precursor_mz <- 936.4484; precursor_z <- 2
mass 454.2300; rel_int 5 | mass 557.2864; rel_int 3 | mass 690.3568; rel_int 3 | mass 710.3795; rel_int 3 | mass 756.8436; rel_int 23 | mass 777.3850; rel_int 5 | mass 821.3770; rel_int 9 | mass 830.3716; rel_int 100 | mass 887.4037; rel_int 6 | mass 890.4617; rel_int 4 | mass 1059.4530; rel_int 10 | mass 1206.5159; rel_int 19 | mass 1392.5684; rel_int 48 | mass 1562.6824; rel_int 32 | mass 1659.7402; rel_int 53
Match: VIPGLGEFGDRYFGTDE
Certainty: 0.90
Formula: C85H122N20O28
Theoretical neutral mass: 1870.8737 Da
Mass error: +4.5 ppm
Share of listed intensity explained: 87%
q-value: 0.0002
Measured neutral mass: 1870.882 Da
Stretches of unproven order: V1-I2, G4-L5, G6-E7, G9-D10, R11-E17
Peaks accounted for: 830.37: y15^2, 1659.74: y15, 1392.57: y12, 1562.68: y14, 1206.52: y10, 1059.45: y9, 821.38: y15-H2O^2, 887.40: y7, 454.23: int(PGLGE)

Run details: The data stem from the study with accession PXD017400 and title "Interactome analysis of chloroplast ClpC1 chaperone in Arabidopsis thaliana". The biological material was derived from Arabidopsis thaliana. Cleavage enzyme: trypsin. Run on Q Exactive.